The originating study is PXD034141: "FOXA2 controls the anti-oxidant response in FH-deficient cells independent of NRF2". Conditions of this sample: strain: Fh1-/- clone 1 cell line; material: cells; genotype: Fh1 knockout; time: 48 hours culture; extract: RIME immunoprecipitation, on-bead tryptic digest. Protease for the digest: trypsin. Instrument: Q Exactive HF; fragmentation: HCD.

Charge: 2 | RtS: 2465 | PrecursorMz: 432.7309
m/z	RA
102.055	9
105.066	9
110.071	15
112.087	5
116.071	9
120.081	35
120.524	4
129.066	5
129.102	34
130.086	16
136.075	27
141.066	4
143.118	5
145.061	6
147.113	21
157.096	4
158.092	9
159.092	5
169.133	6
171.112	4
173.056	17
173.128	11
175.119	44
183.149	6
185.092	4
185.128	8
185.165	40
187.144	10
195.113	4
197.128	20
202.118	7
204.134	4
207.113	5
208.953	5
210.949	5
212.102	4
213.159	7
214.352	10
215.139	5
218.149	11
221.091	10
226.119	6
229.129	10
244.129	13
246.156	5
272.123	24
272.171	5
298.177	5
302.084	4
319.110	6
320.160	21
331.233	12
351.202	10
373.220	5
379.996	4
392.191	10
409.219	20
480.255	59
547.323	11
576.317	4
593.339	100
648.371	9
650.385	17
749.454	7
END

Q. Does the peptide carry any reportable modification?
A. Modifications to report: none.

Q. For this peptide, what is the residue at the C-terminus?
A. R, arginine.

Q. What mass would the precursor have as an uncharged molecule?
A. Result 863.447 Da; calc: (m/z − 1.00728) × 2.

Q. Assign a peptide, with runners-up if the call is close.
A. DGVLAYAR
Probability: 99%

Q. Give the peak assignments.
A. 175.119 -> y1, 246.156 -> y2, 409.219 -> y3, 480.255 -> y4, 593.339 -> y5, 173.056 -> b2, 272.123 -> b3, 158.092 -> y1-NH3, 229.129 -> y2-NH3, 392.191 -> y3-NH3, 576.317 -> y5-NH3, 145.061 -> a2, 244.129 -> a3, 129.102 -> internal GV-CO, 157.096 -> internal GV, 185.128 -> internal LA, 185.165 -> internal VL-CO, 213.159 -> internal VL, 112.087 -> imm R-NH3, 136.075 -> imm Y